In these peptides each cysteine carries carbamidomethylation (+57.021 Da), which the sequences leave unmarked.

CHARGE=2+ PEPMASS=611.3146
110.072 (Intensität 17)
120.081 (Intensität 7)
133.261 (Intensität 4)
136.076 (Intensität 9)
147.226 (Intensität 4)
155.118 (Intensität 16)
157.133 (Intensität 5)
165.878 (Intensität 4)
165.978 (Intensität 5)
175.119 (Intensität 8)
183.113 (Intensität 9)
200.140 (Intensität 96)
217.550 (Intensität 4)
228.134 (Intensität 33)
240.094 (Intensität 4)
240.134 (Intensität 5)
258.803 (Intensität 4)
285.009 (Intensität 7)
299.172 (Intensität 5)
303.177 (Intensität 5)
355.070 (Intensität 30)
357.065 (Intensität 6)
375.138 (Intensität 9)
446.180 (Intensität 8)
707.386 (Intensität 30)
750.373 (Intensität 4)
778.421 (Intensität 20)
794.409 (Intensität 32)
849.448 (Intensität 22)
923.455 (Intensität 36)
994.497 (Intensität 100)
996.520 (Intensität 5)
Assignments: y1 175.119 | y6 707.386 | y7 794.409 | y8 923.455 | y9 994.497 | b2 228.134 | b3 299.172 | a2 200.140 | imm Y 136.076
Suggested sequence: NIAESYQGALR (99%)
Modified residues: none
Calculated monoisotopic mass: 1220.6149 Da
Precursor error: -0.2 ppm
Intensity explained: 63%
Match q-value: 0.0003

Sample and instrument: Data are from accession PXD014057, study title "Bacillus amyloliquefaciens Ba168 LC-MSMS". The sample material stems from Bacillus amyloliquefaciens. enzyme=trypsin. The mass spectrometer was Q Exactive.